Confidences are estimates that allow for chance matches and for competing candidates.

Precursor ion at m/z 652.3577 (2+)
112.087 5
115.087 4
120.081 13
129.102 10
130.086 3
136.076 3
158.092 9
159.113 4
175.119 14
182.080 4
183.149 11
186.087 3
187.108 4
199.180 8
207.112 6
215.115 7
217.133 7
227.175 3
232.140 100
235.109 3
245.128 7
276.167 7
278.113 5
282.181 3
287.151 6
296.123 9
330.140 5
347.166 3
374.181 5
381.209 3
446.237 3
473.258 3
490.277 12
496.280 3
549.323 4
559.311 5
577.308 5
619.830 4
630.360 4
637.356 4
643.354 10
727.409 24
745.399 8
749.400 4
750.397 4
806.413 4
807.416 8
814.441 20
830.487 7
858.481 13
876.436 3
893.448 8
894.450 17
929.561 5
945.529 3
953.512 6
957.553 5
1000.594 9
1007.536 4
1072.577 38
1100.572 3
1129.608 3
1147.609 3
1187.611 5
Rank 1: VSFRSPALVDGR - confident
PTMs: none
Error: -2.7 ppm
Intensity explained: 65%
Observed mass: 1302.701 Da
Annotated peaks:
y1 175.119
y2 232.140
y3 347.166
y4 446.237
y6 630.360
y7 727.409
y8 814.441
b2 187.108
b4 490.277
b5 577.308
b7 745.399
b8 858.481
b9 957.553
b10 1072.577
b11 1129.608
y1-17 158.092
y2-17 215.115
y3-17 330.140
y9-17 953.512
y11-17 1187.611
a2 159.113
a8 830.487
a9 929.561
p-18^2+ 643.354
SF-28 internal 207.112
SF internal 235.109
PAL internal 282.181
PALVD internal 496.280
immonium R-17 112.087
immonium F 120.081

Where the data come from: Conditions of this sample: run type: standard. The technique used to fragment the peptides was HCD. These are synthetic peptides, not a digest.